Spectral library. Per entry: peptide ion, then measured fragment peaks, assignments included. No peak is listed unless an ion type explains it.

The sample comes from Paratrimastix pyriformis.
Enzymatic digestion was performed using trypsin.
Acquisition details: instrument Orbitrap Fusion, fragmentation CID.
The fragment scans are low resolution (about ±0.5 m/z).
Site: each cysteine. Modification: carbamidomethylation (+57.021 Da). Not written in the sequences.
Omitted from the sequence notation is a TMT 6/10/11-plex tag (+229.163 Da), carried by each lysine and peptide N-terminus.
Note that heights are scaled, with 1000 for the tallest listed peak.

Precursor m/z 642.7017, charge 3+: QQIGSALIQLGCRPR
272.28  226 <y2>
358.31  235 <b1>
464.32  228 <b7^2+>
486.35  310 <b2>
585.30  355 <b9^2+>
599.46  319 <b3>
636.93  491 <p-H2O^3+>
664.44  267 <y12^2+>
720.95  283 <y13^2+>
758.40  179 <y6>
776.05  200 <y14-H2O^2+>
784.97  600 <y14^2+>
814.61  999 <b6>
828.06  878 <b13^2+>
886.68  957 <y7>
927.70  1000 <b7>
982.61  162 <y8-NH3>
1040.84  393 <b8>
Match probability: 99%

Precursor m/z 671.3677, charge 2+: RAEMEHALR
386.33  55 <b1>
457.34  21 <b2>
492.28  88 <b6^2+>
496.31  271 <y4>
497.23  33 <y4 M+1>
527.74  183 <b7^2+>
558.33  17 <a3>
584.28  148 <b8^2+>
586.36  110 <b3>
662.79  1000 <p-H2O^2+>
717.38  29 <b4>
756.48  129 <y6>
818.47  32 <a5>
829.40  42 <b5-NH3>
846.58  249 <b5>
885.47  25 <y7>
956.55  155 <y8>
983.52  27 <b6>
1054.69  36 <b7>
1139.75  37 <a8>
1167.74  157 <b8>
Match probability: 99%

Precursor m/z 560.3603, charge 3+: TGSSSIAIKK
331.26  219 <b1>
376.37  535 <y1>
459.38  510 <y4^2+>
554.37  987 <p-H2O^3+>
603.08  262 <y7^2+>
649.37  226 <b5>
652.31  1000 <b9^2+>
674.93  551 <y9^2+>
733.60  405 <y2>
Match probability: 99%

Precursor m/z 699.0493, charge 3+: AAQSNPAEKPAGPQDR
301.34  84 <b1>
372.30  84 <b2>
549.29  472 <y8^2+>
555.29  58 <y5-NH3>
572.29  113 <y5>
587.38  91 <b4>
678.46  942 <b9^2+>
688.90  88 <y11-H2O^2+>
693.21  154 <p-H2O^3+>
740.36  645 <y7>
741.39  70 <y7 M+1>
762.44  210 <b11^2+>
790.88  123 <b12^2+>
862.35  57 <y14^2+>
869.47  63 <b7>
898.00  216 <y15^2+>
952.39  93 <b15-H2O^2+ or b15-NH3^2+>
961.21  1000 <b15^2+>
998.56  209 <b8>
999.61  52 <b8 M+1>
1097.69  75 <y8>
Match probability: 99%

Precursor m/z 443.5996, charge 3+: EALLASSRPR
175.17  153 <y1>
272.28  215 <y2>
301.88  92 <y5^2+>
337.34  158 <y6^2+>
359.19  70 <b1>
393.89  98 <y7^2+>
402.32  48 <a2>
430.24  257 <b2>
437.74  910 <p-H2O^3+>
485.91  231 <y9^2+>
498.32  160 <y4-NH3>
515.57  172 <y4 or a3>
529.43  303 <b8^2+>
543.30  912 <b3>
544.35  167 <b3 M+1>
577.90  226 <b9^2+>
602.37  183 <y5>
656.56  1000 <b4>
673.39  153 <y6>
Match probability: 99%